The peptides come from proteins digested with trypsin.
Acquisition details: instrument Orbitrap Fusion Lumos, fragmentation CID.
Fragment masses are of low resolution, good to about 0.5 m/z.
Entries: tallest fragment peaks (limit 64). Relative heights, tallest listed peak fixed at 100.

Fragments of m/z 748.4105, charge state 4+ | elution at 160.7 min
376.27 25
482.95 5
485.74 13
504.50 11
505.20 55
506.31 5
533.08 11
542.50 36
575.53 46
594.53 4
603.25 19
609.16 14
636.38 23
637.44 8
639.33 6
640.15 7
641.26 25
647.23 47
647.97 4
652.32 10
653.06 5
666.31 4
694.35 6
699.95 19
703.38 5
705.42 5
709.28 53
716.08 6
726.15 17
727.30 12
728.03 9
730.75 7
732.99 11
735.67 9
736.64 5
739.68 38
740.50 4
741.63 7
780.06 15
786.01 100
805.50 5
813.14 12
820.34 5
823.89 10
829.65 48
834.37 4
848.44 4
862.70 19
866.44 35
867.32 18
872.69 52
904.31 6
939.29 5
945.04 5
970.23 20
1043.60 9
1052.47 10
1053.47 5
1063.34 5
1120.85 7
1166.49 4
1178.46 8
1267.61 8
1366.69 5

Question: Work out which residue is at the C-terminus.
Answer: K = lysine.

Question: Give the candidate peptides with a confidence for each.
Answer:
  [TMT6plex]-TLK[TMT6plex]YPIEHGIITNWDDMEK[TMT6plex], very strong, 99%

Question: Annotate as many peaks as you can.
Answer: 376.27 y1; 482.95 b4^2; 505.20 y2; 506.31 y2 iso1; 575.53 b11^3; 609.16 b12^3; 636.38 y3; 637.44 y3 iso1; 647.23 b13^3; 652.32 b7^2; 709.28 b14^3; 786.01 b16^3; 829.65 b17^3; 848.44 y5-H2O; 862.70 b11^2; 866.44 y5; 867.32 y5 iso1; 872.69 b18^3; 970.23 b13^2; 1043.60 b5-H2O; 1052.47 y6; 1053.47 y6 iso1; 1063.34 b14^2; 1120.85 b15^2; 1166.49 y7; 1178.46 b16^2; 1267.61 y8

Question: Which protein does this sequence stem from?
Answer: Actin, alpha skeletal muscle (Acta1, P68136), residues 68 to 86 (other genes whose proteins hold it: 3).